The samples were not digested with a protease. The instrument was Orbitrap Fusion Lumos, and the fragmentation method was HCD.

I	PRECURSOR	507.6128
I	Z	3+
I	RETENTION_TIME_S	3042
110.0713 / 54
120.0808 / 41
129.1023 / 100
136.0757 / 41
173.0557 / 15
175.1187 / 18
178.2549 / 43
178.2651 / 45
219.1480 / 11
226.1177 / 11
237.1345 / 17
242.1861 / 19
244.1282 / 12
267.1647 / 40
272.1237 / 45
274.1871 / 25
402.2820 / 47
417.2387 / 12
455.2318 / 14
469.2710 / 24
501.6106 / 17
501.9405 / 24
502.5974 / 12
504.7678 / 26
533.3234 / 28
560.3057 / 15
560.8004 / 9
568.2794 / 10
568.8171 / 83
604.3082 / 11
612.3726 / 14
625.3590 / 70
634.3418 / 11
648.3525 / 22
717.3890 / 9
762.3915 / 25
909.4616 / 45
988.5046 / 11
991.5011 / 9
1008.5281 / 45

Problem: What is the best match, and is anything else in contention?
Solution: DGVIKVFNDMKVR
Assignment confidence: confident, 99%

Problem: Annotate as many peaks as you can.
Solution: 120.0808 -> immonium F, 173.0557 -> b2, 175.1187 -> y1, 242.1861 -> int IK, 244.1282 -> a3, 267.1647 -> y4++, 272.1237 -> b3, 274.1871 -> y2, 402.2820 -> y3, 417.2387 -> y10+++, 455.2318 -> y7++, 469.2710 -> y12+++, 501.6106 -> p-H2O+++, 501.9405 -> p-NH3+++, 504.7678 -> y8++, 533.3234 -> y4, 560.3057 -> y9-NH3++, 568.8171 -> y9++, 612.3726 -> b6, 625.3590 -> y10++, 648.3525 -> y5, 762.3915 -> y6, 909.4616 -> y7, 988.5046 -> b9, 991.5011 -> y8-NH3, 1008.5281 -> y8